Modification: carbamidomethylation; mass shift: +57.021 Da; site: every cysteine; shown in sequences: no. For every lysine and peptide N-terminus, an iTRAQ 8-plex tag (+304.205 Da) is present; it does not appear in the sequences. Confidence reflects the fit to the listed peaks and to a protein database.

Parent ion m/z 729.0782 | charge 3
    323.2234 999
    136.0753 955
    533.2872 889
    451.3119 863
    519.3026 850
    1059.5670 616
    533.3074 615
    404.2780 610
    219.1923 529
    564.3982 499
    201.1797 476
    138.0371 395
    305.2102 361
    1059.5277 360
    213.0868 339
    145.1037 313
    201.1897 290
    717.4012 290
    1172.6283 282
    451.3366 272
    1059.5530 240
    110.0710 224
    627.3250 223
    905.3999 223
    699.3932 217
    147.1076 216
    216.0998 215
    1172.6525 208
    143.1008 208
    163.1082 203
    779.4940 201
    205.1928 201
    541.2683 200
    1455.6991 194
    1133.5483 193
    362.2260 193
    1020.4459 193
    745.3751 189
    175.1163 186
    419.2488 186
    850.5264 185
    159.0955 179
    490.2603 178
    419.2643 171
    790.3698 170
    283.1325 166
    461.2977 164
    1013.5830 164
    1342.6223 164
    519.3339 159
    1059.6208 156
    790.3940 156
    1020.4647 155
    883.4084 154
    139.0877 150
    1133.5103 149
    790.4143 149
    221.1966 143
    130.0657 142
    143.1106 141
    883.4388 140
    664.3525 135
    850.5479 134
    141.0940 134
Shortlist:
1) VDPTLNDLYASQLK: 99%
Modified residues: only the fixed ones | Calculated monoisotopic mass: 2184.2252 Da | Precursor error: -5.7 ppm | Cleavages seen: 9 of 13
Assigned peaks: Y immonium (136.0753); whole tag (305.2102); b1 (404.2780); y1 (451.3119); b2 (519.3026); y2 (564.3982); b4-18 (699.3932); b4 (717.4012); y4 (779.4940); y5 (850.5264); y6 (1013.5830); b7 (1059.5670); b8 (1172.6525)

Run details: The sample was obtained from Arachis hypogaea. Conditions of this sample: run type: fraction series; material: shell; extract: high-pH reversed-phase peptide fraction; itraq channels: mixed treatment conditions. Digestion protease: trypsin. The spectra were recorded on TripleTOF 5600.